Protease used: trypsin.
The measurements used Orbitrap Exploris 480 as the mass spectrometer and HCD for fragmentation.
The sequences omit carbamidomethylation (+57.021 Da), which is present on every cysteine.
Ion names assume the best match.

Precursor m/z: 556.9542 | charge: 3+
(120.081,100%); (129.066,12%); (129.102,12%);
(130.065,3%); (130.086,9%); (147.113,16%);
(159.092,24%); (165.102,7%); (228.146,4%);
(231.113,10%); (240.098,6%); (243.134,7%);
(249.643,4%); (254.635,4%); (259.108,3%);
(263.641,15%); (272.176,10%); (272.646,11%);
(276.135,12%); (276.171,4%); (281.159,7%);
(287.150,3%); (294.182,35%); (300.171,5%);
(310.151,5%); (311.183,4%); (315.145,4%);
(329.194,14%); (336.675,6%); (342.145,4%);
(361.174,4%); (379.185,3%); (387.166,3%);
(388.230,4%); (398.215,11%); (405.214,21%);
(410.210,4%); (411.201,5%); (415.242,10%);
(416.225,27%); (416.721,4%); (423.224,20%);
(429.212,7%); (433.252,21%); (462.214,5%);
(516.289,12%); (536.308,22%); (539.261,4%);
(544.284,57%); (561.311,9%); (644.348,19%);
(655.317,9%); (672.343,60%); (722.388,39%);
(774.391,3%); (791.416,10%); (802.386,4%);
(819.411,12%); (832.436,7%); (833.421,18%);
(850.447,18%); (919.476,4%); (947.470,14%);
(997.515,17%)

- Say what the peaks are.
  y1 = 147.113; y2 = 294.182; y3 = 423.224; y4 = 536.308; y5 = 722.388; y6 = 850.447; y7 = 997.515; b2 = 228.146; b3 = 329.194; b3++ = 165.102; b4 = 416.225; b5 = 544.284; b5++ = 272.646; b6 = 672.343; b6++ = 336.675; b7 = 819.411; b7++ = 410.210; b8 = 947.470; y1-H2O = 129.102; y1-NH3 = 130.086; y2-H2O = 276.171; y3-H2O = 405.214; y6-H2O = 832.436; y6-NH3 = 833.421; y6-H2O++ = 416.721; b3-H2O = 311.183; b4-H2O = 398.215; b5-H2O++ = 263.641; b6-NH3 = 655.317; b7-NH3 = 802.386; a4 = 388.230; a5 = 516.289; a6 = 644.348; a7 = 791.416; a8 = 919.476; internal IE = 243.134; internal WI-CO = 272.176; internal QF = 276.135; internal QW-CO = 287.150; internal WI = 300.171; internal QW = 315.145; internal WIE-H2O = 411.201; internal WIE = 429.212; internal FQW = 462.214; imm F = 120.081; imm W = 159.092

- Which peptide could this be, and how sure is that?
  RATSQQFQWIEFK 99%